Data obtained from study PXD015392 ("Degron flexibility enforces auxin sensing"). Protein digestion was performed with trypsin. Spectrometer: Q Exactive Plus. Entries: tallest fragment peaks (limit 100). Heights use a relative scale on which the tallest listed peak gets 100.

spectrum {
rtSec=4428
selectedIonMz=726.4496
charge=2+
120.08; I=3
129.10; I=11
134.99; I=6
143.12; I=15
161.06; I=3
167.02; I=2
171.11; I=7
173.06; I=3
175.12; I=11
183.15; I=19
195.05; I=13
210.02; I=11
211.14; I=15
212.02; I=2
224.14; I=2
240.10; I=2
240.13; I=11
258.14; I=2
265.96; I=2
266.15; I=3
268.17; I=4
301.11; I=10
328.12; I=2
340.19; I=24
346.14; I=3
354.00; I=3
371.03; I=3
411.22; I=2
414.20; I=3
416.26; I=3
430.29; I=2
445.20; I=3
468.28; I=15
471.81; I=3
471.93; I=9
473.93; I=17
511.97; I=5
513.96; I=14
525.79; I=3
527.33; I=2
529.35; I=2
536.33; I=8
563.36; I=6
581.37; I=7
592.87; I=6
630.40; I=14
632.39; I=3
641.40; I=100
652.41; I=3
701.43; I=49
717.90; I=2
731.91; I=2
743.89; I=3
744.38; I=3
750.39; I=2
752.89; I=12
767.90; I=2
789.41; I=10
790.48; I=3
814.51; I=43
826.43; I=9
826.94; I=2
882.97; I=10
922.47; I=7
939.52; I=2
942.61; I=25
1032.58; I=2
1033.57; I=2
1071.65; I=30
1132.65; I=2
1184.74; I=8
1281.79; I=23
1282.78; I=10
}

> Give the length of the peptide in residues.
Length: 13 residues.

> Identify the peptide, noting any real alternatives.
AVPLEKLATLLQR (0.99)

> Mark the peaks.
143.12 is a_2, 171.11 is b_2, 175.12 is y_1, 183.15 is internal PL-28, 211.14 is internal PL, 240.13 is internal EK-18, 258.14 is internal EK, 268.17 is b_3, 340.19 is internal PLE, 416.26 is y_3, 468.28 is internal PLEK, 471.81 is y_8(2+), 527.33 is y_9-18(2+), 536.33 is y_9(2+), 581.37 is internal PLEKL, 592.87 is y_10(2+), 630.40 is y_5, 632.39 is y_11-18(2+), 641.40 is y_11(2+), 652.41 is internal PLEKLA, 701.43 is y_6, 814.51 is y_7, 942.61 is y_8, 1071.65 is y_9, 1184.74 is y_10, 1281.79 is y_11

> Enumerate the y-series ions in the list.
y1, y3, y5, y6, y7, y8, y9, y10 and y11.